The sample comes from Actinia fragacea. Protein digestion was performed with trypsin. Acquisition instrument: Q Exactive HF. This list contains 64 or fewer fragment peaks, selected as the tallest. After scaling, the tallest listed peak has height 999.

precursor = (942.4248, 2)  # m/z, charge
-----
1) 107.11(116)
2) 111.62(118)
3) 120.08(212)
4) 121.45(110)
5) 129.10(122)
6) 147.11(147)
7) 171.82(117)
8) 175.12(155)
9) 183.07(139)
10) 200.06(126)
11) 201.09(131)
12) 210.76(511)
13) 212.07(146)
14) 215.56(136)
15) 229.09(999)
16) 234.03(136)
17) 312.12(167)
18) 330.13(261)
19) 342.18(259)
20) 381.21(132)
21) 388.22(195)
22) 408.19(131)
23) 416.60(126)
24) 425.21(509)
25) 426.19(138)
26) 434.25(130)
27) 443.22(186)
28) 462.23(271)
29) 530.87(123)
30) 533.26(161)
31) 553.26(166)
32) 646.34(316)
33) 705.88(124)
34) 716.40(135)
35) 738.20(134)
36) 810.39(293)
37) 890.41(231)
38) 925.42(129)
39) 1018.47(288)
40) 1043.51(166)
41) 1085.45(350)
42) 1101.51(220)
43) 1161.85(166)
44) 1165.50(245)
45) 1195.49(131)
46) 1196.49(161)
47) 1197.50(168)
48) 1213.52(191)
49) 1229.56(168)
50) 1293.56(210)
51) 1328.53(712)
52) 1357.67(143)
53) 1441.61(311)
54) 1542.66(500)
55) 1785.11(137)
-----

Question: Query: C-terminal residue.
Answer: Lysine, written K.

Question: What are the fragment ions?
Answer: 147.11 -> y1, 381.21 -> y3, 553.26 -> y5, 810.39 -> y8, 925.42 -> y9, 1085.45 -> y10, 1213.52 -> y11, 1328.53 -> y12, 1441.61 -> y13, 1542.66 -> y14, 229.09 -> b2, 342.18 -> b3, 443.22 -> b4, 129.10 -> y1-H2O, 1195.49 -> y11-H2O, 1196.49 -> y11-NH3, 212.07 -> b2-NH3, 425.21 -> b4-H2O, 426.19 -> b4-NH3, 120.08 -> Imm-F, 1197.50 -> y11-NH3 iso1

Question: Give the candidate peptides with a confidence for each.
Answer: NNLTLDQC[Carbamidomethyl]DSGLGDSFK (near certain)

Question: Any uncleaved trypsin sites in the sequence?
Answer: None were missed.

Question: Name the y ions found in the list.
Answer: y1, y3, y5, y8, y9, y10, y11, y12, y13 and y14.

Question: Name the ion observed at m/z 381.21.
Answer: For m/z 381.21, the assignment is y3: the last 3 residues (SFK), charge 1+.